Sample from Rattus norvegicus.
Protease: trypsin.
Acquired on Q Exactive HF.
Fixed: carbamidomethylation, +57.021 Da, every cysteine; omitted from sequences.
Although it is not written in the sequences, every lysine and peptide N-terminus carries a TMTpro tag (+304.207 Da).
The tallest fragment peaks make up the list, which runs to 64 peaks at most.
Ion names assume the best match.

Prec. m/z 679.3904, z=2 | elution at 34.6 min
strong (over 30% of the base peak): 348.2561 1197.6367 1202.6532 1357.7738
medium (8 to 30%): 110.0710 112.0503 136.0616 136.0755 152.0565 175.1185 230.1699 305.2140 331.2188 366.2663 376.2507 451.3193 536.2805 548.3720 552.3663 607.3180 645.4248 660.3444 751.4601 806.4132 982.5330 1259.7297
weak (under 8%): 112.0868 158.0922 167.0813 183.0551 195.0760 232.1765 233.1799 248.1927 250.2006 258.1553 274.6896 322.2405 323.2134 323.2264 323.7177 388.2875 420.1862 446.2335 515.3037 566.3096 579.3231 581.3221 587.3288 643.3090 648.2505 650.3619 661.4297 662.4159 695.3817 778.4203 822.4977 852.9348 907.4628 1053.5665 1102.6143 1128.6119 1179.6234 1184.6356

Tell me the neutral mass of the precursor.
The neutral mass is 1356.766 Da, from (m/z − 1.00728) × 2.

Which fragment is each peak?
mz,ion
305.21,whole tag
348.26,a1+
376.25,b1+
451.32,y1+
536.28,b2+
552.37,y2+
579.32,a3+
607.32,b3+
660.34,b4-H2O+
662.42,y3-H2O+
751.46,y4+
778.42,a5+
806.41,b5+
822.50,y5+
907.46,b6+
982.53,y6+
1357.77,precursor+

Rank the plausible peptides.
ACAAQTK
ID confidence: 99%

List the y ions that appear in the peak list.
y1, y2, y4, y5 and y6.

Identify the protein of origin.
26S proteasome regulatory subunit 6A (Psmc3, Q63569), residues 239 to 245.

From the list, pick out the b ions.
b1, b2, b3, b5 and b6.